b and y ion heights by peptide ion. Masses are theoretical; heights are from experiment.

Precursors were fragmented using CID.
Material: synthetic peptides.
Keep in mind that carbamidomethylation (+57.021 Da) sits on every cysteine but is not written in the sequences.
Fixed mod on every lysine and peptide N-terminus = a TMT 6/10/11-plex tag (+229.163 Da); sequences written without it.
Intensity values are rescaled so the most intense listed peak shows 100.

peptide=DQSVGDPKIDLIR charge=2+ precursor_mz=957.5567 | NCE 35
    345.197   3 <b1>
    401.287   8 <y3>
    473.256   2 <b2>
    516.314   1 <y4>
    542.358   10 <y7(2+)>
    560.288   3 <b3>
    629.398   1 <y5>
    659.356   3 <b4>
    716.378   2 <b5>
    757.417   2 <b10(2+)>
    785.462   10 <y12(2+)>
    813.959   3 <b11(2+)>
    831.405   98 <b6>
    870.501   2 <b12(2+)>
    928.457   1 <b7>
    1083.709   100 <y7>
    1198.736   1 <y8>
    1255.757   3 <y9>
    1354.826   1 <y10>
    1441.858   1 <y11>
    1513.826   7 <b10>
    1569.916   1 <y12>
    1739.994   1 <b12>

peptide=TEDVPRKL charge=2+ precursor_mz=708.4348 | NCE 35
    331.218   3 <b1>
    371.760   2 <y4(2+)>
    421.295   31 <y5(2+)>
    460.260   10 <b2>
    464.258   1 <b6(2+)>
    478.808   8 <y6(2+)>
    489.360   7 <y2>
    543.329   1 <y7(2+)>
    575.287   100 <b3>
    642.887   7 <b7(2+)>
    645.461   2 <y3>
    674.356   13 <b4>
    742.514   19 <y4>
    841.582   88 <y5>
    927.510   4 <b6>
    956.609   9 <y6>
    1085.652   4 <y7>

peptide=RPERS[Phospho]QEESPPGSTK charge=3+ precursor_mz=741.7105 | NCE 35
    359.718   11 <y5(2+)>
    376.276   11 <y1>
    384.738   13 <b4(2+)>
    386.271   24 <b1>
    408.245   50 <y6(2+)>
    451.761   10 <y7(2+)>
    468.237   3 <b5(2+)>
    477.323   10 <y2>
    483.324   8 <b2>
    516.282   2 <y8(2+)>
    532.266   4 <b6(2+)>
    564.355   10 <y3>
    580.803   1 <y9(2+)>
    596.787   12 <b7(2+)>
    612.367   65 <b3>
    621.377   43 <y4>
    644.833   5 <y10(2+)>
    661.309   36 <b8(2+)>
    704.825   25 <b9(2+)>
    718.430   40 <y5>
    728.332   7 <y11(2+)>
    753.351   7 <b10(2+)>
    768.468   2 <b4>
    801.877   3 <b11(2+)>
    806.383   13 <y12(2+)>
    815.482   100 <y6>
    830.388   3 <b12(2+)>
    870.904   48 <y13(2+)>
    873.904   3 <b13(2+)>
    902.514   36 <y7>
    919.430   47 <y14(2+)>
    924.428   2 <b14(2+)>
    935.466   1 <b5>
    1031.557   10 <y8>
    1063.525   2 <b6>
    1160.600   3 <y9>
    1288.658   3 <y10>
    1408.642   2 <b9>
    1455.657   1 <y11>